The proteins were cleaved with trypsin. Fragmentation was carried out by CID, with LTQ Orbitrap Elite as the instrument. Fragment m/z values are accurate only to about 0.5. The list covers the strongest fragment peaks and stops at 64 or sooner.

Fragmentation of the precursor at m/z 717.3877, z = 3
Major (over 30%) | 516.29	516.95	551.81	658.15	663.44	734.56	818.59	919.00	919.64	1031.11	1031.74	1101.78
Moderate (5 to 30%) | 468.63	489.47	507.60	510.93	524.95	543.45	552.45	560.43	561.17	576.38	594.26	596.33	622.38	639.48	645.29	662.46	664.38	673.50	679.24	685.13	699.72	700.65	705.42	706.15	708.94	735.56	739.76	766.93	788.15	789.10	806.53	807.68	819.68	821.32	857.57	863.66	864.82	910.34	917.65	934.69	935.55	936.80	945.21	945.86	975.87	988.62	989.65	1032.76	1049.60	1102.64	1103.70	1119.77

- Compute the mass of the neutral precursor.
  M = (m/z − 1.00728) × 3 = 2149.141 Da.

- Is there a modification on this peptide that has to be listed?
  No modification to report.

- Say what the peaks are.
  y4 (489.47) | y5 +S (576.38) | y6 +S (663.44) | y7 +A (734.56) | y8 +E (863.66) | y9 +A (934.69) | y10 +P (1031.74) | y10(2+) (516.29) | y11(2+) +A (551.81) | y13(2+) +VL (658.15) | y14(2+) +Y (739.76) | y15(2+) +Y (821.32) | y17(2+) +PV (919.00) | y18(2+) +I (975.87) | b6 (673.50) | b10 (1119.77) | b10(2+) (560.43) | b13(2+) +PAE (708.94) | b15(2+) +AS (788.15) | b18(2+) +SNL (945.21) | b19(2+) +S (988.62) | b7-18 (818.59) | y6+i (664.38) | b7-18+i (819.68) | y8+i (864.82) | y10+i (1032.76)

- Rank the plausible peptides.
  LSIPVYYVLAPAEASSNLSR 99%

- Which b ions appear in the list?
  b6, b10, b13, b15, b18 and b19.